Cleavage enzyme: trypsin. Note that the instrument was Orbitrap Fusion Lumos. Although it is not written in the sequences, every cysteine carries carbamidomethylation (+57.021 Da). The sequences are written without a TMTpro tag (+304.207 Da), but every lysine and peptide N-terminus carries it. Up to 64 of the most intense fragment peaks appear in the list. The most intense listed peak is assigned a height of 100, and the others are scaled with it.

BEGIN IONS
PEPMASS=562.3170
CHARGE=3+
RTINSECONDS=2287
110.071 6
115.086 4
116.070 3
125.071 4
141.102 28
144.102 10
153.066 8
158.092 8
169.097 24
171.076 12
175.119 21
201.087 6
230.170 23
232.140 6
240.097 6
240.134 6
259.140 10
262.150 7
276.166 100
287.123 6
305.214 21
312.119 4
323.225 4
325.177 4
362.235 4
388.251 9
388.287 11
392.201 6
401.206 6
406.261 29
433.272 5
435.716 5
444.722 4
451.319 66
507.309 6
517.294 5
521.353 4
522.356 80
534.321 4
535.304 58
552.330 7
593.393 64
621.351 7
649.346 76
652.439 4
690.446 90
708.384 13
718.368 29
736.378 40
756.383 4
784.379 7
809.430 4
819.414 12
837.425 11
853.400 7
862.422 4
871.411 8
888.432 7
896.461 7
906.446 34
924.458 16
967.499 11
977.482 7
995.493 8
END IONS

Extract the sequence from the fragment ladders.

The precursor sits at m/z 562.3170 with charge 3+, so the neutral mass is 1683.929 Da.

y series, read from the C-terminus, beginning at water plus a proton (19.018):
y1 451.319: +432.301 = K(+304.21)
y2 522.356: +71.037 = A
y3 593.393: +71.037 = A
y4 690.446: +97.053 = P
From: last y ion; to: whole peptide (MH+); difference: 994.49 = residues not identified by this step

b ions read from the N-terminal end; the starting point is a proton (1.007):
b1 406.261: +405.254 = T with the terminal +304.21
b2 535.304: +129.043 = E
b3 649.346: +114.042 = N
b4 736.378: +87.032 = S
b5 837.425: +101.047 = T
b6 924.458: +87.033 = S
b7 995.493: +71.035 = A

It matches TENSTSAPAAK, which is 1683.929 Da by calculation.

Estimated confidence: 99%
Marked peaks: 141.10 = int. AP-CO, 169.10 = int. AP, 240.13 = int. APA, 305.21 = cleaved tag, 406.26 = b(1), 451.32 = y(1), 507.31 = a(2), 517.29 = b(2)-H2O, 522.36 = y(2), 535.30 = b(2), 593.39 = y(3), 621.35 = a(3), 649.35 = b(3), 690.45 = y(4), 708.38 = a(4), 718.37 = b(4)-H2O, 736.38 = b(4), 809.43 = a(5), 819.41 = b(5)-H2O, 837.43 = b(5), 896.46 = a(6), 906.45 = b(6)-H2O, 924.46 = b(6), 967.50 = a(7), 977.48 = b(7)-H2O, 995.49 = b(7)